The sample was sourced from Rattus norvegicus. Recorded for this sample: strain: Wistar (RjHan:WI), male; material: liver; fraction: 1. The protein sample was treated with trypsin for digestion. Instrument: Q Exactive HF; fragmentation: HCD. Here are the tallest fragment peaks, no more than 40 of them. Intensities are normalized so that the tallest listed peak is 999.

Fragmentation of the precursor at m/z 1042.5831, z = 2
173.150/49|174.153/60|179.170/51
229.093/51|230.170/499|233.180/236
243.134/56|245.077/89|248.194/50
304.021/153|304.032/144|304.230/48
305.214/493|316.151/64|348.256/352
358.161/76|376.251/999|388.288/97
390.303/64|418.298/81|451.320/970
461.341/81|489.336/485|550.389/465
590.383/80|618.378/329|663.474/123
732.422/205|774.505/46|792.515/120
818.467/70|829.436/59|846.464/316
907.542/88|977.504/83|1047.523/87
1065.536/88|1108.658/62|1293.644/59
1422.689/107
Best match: (+304.21)-ALENNMSLDEIVK(+304.21) (near certain)
Mods: a TMTpro tag on the N-terminus and a TMTpro tag on K13
Chemical formula: C78[13C]14H156N18[15N]4O29S
Calculated monoisotopic mass: 2083.1480 Da
Precursor mass error: +1.7 ppm
Matched intensity: 75%
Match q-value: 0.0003
Labelled peaks: 376.251 (b(1)+); 451.320 (y(1)+); 305.214 (cleaved tag); 489.336 (b(2)+); 550.389 (y(2)+); 348.256 (a(1)+); 618.378 (b(3)+); 846.464 (b(5)+); 732.422 (b(4)+); 663.474 (y(3)+); 792.515 (y(4)+); 245.077 (internal-DE); 907.542 (y(5)+); 977.504 (b(6)+); 461.341 (a(2)+); 590.383 (a(3)+); 358.161 (internal-LDE); 818.467 (a(5)+); 316.151 (internal-SLD); 829.436 (b(5)-NH3+); 243.134 (internal-LE); 229.093 (internal-NN); 774.505 (y(4)-H2O+)